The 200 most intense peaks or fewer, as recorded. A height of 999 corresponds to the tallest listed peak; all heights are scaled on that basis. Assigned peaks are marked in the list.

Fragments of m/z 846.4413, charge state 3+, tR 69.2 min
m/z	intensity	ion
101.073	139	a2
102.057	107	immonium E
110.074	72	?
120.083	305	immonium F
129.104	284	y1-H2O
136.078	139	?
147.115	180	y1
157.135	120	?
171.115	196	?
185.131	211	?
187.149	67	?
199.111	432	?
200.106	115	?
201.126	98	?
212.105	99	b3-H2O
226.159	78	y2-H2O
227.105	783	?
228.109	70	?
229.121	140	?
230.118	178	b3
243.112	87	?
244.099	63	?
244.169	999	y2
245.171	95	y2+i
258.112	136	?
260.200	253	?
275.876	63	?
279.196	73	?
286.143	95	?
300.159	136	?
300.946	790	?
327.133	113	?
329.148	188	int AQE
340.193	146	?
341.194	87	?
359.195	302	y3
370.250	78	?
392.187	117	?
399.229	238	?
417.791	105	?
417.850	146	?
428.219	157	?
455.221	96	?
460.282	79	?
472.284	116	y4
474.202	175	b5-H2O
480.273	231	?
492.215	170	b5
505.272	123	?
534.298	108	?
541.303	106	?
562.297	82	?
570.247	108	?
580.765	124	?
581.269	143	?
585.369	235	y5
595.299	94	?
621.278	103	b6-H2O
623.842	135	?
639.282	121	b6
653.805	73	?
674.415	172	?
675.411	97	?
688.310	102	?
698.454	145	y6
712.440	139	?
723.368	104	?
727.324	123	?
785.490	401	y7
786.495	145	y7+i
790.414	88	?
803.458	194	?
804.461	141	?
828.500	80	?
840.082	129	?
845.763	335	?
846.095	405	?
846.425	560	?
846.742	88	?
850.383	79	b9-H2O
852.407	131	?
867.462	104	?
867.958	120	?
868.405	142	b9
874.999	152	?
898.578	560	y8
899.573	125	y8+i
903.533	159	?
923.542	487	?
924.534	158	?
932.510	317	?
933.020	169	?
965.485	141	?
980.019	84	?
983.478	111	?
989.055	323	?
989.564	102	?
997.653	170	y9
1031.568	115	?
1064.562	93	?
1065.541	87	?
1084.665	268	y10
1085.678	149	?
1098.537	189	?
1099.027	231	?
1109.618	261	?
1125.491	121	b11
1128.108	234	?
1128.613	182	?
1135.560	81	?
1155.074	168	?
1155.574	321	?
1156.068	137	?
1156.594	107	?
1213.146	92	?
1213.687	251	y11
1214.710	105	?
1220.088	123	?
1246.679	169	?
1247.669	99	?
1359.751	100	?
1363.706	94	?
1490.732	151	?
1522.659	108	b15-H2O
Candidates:
* AGTFDFGTAQEAQESVLSILIDPK	99%
Modifications: none | Calculated mass: 2536.2697 Da | Precursor error: +12.7 ppm | Matched intensity: 29% | Measured neutral mass: 2536.302 Da | Order not fixed by the main ion series: A1-T3, F4-D5, G7-A9, Q10-E11, A12-Q13

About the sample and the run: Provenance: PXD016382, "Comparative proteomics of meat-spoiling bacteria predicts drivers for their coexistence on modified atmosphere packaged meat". Protein digestion was performed with trypsin. The peptide ions were fragmented by HCD; the mass spectrometer was Q Exactive HF-X.